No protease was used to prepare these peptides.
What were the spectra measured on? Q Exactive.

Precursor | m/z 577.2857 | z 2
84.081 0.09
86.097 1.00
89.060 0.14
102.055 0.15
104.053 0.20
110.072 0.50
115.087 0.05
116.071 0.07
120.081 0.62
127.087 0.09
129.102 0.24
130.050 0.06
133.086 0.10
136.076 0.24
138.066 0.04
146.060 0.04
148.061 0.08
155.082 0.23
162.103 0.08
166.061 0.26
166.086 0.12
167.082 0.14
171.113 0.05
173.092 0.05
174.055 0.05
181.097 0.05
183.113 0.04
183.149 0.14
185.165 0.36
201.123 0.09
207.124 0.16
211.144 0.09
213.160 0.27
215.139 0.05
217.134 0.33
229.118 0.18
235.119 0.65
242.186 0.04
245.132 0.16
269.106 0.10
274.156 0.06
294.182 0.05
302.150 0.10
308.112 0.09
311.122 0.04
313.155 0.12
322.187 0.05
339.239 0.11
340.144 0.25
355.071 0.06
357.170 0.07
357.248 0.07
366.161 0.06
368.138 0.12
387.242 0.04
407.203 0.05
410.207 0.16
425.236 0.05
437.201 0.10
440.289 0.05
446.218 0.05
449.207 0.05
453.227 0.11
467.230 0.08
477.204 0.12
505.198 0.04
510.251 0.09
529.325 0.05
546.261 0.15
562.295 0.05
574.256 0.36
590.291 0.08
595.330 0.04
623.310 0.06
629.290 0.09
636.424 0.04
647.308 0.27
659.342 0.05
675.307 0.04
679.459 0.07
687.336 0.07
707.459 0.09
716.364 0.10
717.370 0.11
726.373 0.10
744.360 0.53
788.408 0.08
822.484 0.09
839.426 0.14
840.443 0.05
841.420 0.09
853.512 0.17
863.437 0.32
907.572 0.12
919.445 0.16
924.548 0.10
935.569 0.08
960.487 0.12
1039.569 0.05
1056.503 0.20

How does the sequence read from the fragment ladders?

From precursor m/z 577.2857 and charge 2+, the neutral mass comes to 1152.557 Da.

y ladder, read from the C-terminal end, beginning with water plus a proton (19.018):
y1 166.086: +147.068 = F
y2 313.155: +147.069 = F
y3 410.207: +97.052 = P
y4 467.230: +57.023 = G
y6 717.370: +250.140 = a gap that fits H + L/I (order open)
y7 788.408: +71.038 = A
y8 919.445: +131.037 = M
y9 1056.503: +137.058 = H
End of the y ladder to MH+: 97.06 = P

b ladder from the N-terminus, baseline proton = 1.007:
b2 235.119: +234.112 = a gap that fits A + Y, or F + S, or H + P (order open)
b3 366.161: +131.042 = M
b4 437.201: +71.040 = A
b5 574.256: +137.055 = H
b6 687.336: +113.080 = L/I
b7 744.360: +57.024 = G
b8 841.420: +97.060 = P
Subtracting water and the last b ion from MH+: 294.13 = tentatively F + F

The matching sequence is PHMAHLGPFF, which has a calculated mass of 1152.554 Da. The masses do not tell L from I, so that choice is not read from the ladders.

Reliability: firm, 99%
Marked peaks:
86.097	immonium L/I
235.119	b2
120.081	immonium F
744.360	b7
110.072	immonium H
574.256	b5
340.144	internal HMA
104.053	immonium M
1056.503	y9
919.445	y8
410.207	y3
207.124	a2
546.261	a5
477.204	internal HMAH
166.086	y1
313.155	y2
453.227	internal MAHL
717.370	y6
437.201	b4
716.364	a7
302.150	internal GPF
841.420	b8
467.230	y4
788.408	y7
687.336	b6
366.161	b3
659.342	a6
322.187	internal AHL